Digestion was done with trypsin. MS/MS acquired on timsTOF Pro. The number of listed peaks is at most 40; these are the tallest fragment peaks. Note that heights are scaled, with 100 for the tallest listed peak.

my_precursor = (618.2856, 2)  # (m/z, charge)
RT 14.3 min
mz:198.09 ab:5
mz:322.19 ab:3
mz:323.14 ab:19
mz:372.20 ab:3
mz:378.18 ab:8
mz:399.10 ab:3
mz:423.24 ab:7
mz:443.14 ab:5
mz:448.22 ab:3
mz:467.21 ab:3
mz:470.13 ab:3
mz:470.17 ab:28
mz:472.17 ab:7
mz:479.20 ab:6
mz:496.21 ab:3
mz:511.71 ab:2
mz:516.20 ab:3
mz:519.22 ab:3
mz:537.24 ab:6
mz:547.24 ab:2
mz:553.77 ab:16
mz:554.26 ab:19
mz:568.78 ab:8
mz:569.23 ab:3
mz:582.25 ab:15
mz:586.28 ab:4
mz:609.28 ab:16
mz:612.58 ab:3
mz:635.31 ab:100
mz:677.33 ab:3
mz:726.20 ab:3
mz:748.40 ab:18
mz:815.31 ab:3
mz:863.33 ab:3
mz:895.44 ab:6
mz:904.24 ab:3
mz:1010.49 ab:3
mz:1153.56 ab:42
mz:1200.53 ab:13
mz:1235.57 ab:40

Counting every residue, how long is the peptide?
It has 10 residues.

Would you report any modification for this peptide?
Yes. Modification entry: oxidation on M4.

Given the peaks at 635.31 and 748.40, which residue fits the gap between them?
A gap of 113.09 fits leucine or isoleucine (L/I), residue mass 113.08.

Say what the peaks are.
322.19 y2 +FR | 423.24 y3 +T | 635.31 y5 +PD | 748.40 y6 +L | 895.44 y7 +M[Oxidation] | 448.22 y7(2+) | 553.77 y9(2+) +PN | 323.14 b3-H2O | 470.17 b4-H2O | 609.28 precursor-H2O(2+) | 1235.57 precursor

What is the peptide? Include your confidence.
EPNM[Oxidation]LPDTFR [confident]

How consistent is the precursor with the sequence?
Theory gives m/z 618.2899; the error is then -6.9 ppm.

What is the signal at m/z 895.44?
It is y7 at m/z 895.44: the last 7 residues (MLPDTFR), charge 1+.